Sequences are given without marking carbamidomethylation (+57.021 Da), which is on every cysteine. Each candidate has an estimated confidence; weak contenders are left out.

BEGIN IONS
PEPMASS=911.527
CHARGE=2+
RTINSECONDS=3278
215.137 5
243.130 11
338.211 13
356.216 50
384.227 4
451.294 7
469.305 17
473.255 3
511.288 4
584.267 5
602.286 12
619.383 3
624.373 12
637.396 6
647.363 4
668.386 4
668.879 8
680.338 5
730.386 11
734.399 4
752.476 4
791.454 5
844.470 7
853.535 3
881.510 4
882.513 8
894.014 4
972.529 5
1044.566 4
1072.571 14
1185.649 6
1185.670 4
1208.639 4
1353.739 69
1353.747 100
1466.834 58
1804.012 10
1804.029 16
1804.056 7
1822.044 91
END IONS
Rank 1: ELILPALTQIKEYYK
Estimated probability: 0.99
PTMs: none | Theoretical neutral mass: 1821.0288 Da | Matched intensity: 64% | Cleavages seen: 7 of 14 | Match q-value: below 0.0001 | Precursor neutral mass: 1821.039 Da
Identified fragments:
- 602.286: y4
- 730.386: y5
- 1072.571: y8
- 1185.649: y9
- 1353.739: y11
- 1466.834: y12
- 243.130: b2
- 356.216: b3
- 469.305: b4
- 637.396: b6
- 584.267: y4-H2O
- 338.211: b3-H2O
- 451.294: b4-H2O
- 619.383: b6-H2O
- 215.137: a2
- 1822.044: parent
- 511.288: internal PALTQ
- 624.373: internal PALTQI

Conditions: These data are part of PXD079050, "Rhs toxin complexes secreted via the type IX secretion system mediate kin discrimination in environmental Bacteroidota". The biological material was derived from Chryseobacterium nematophagum. The study asks how Rhs toxin complexes (RtnA, RtnB, RtnC) of Chryseobacterium nematophagum are secreted and whether secretion depends on the type IX secretion system. Culture supernatant proteins (secretomes) from wild type and a T9SS mutant were compared by label-free proteomics, three replicates each. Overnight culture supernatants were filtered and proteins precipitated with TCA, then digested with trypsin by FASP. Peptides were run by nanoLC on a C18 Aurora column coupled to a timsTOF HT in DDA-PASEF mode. Recorded for this sample: material: culture supernatant (secreted proteins); time: overnight culture; extract: TCA precipitation. enzyme=trypsin. The data come from timsTOF HT.